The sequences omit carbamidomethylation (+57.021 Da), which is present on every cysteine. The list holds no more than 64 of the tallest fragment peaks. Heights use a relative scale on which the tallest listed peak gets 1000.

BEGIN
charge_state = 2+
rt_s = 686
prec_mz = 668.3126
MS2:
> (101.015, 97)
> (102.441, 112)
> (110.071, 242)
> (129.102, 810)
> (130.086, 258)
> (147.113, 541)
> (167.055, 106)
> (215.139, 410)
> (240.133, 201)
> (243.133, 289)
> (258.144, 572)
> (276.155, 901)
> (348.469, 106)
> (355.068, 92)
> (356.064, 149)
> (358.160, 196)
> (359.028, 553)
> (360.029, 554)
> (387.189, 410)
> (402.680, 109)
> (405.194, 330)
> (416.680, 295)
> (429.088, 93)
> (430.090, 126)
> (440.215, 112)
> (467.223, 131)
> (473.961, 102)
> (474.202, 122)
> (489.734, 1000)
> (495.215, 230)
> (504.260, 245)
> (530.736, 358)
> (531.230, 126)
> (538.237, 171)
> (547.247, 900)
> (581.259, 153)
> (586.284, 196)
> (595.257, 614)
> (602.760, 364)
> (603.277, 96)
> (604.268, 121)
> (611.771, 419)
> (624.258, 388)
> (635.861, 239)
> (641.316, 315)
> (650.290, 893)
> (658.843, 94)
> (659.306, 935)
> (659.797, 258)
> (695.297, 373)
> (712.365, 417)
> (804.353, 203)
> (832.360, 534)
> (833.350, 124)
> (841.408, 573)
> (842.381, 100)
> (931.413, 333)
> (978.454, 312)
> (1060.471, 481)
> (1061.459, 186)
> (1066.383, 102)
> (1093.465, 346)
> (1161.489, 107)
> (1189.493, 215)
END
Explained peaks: y1 at 147.11, y2 at 276.16, y3 at 405.19, y4 at 504.26, y5 at 641.32, y6 at 712.37, y7 at 841.41, y8 at 978.45, y8++ at 489.73, y9++ at 547.25, y10++ at 611.77, b2 at 243.13, b3 at 358.16, b4 at 495.22, b5 at 624.26, b6 at 695.30, b7 at 832.36, b7++ at 416.68, b8 at 931.41, b9 at 1060.47, b9++ at 530.74, b10 at 1189.49, b10++ at 595.26, y1-H2O at 129.10, y1-NH3 at 130.09, y2-H2O at 258.14, y3-H2O at 387.19, y9-H2O++ at 538.24, y10-H2O++ at 602.76, a2 at 215.14, a4 at 467.22, precursor-H2O++ at 659.31, precursor-NH3++ at 659.80, imm(H) at 110.07
Rank 1: LEDHEAHVEEK, 0.99
Mods: none; Elemental formula: C56H86N16O22; Calculated monoisotopic mass: 1334.6103 Da; Error: +0.3 ppm; Intensity explained: 72%; Bonds covered: 10 of 10; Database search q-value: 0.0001; From protein: Thioredoxin domain-containing protein (AXG93_3105s1050, A0A176WJ45); Location: 238-248

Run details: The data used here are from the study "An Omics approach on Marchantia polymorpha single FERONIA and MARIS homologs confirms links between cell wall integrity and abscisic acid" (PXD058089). The sample was sourced from Marchantia polymorpha. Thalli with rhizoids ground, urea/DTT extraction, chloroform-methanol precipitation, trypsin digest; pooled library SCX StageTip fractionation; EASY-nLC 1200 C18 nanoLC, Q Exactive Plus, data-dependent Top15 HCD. The enzyme used for digestion was trypsin. For these measurements the instrument was Q Exactive Plus and fragmentation was done by HCD.